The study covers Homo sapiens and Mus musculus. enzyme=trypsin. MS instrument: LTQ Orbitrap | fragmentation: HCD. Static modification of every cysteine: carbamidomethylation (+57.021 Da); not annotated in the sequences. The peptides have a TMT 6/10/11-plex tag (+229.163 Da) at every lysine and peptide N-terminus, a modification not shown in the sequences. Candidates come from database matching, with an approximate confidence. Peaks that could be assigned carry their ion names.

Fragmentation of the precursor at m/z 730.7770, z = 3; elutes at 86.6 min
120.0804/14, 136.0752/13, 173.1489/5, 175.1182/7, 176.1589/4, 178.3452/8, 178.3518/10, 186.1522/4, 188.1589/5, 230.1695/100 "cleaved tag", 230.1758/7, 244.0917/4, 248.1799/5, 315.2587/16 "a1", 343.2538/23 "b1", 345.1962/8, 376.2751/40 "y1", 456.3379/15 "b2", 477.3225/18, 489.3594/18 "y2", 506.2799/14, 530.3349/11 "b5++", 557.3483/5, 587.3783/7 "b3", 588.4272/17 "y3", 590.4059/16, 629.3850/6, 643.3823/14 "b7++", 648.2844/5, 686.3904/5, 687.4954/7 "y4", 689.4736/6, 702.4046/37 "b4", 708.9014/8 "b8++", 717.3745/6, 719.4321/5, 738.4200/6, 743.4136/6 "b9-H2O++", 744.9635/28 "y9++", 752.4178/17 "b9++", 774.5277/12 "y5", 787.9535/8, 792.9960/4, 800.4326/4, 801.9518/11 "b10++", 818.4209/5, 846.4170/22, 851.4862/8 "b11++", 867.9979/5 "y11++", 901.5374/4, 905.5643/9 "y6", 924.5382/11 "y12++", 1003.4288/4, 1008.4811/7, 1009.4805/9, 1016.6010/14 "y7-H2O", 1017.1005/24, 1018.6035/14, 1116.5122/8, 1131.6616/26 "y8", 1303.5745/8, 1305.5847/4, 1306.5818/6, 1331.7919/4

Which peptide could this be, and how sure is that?
ILMDKPEMSVVLK [99%]

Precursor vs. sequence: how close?
Calculation gives m/z 730.7785, hence an error of -2.0 ppm.

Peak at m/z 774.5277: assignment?
The identity of the m/z 774.5277 peak is y5: the last 5 residues (SVVLK), charge 1+.